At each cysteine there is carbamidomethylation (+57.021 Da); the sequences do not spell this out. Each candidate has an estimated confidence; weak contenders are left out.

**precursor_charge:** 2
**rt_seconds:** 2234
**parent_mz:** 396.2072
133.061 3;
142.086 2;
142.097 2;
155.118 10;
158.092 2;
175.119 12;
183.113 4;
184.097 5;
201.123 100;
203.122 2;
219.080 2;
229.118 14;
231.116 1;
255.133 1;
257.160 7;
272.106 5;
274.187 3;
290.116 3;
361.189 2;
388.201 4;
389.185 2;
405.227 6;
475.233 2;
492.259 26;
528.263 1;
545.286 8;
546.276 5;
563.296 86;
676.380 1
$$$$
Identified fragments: y1 +R (175.12); y2 +V (274.19); y3 +M (405.23); y4 +S (492.26); y5 +A (563.30); y6 +I (676.38); b2 +N[Deamidated]I (229.12); y1-17 (158.09); y2-17 (257.16); y3-17 (388.20); y4-17 (475.23); y5-18 (545.29); a2 (201.12); internal MV-28 (203.12); internal SM (219.08); internal MV (231.12); internal ASM-18 (272.11); internal ASM (290.12); internal ASMV (389.19)
Likeliest peptide: N[Deamidated]IASMVR
ID confidence: 0.99
Molecular formula: C32H58N10O11S; Calculated monoisotopic mass: 790.4007 Da; Protein: Glycine N-methyltransferase (GNMT, Q14749); Location: 162-168; Measured neutral mass: 790.400 Da; Order taken from the database: none

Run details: This one is from Homo sapiens. Proteolysis: trypsin. Fragmentation by HCD.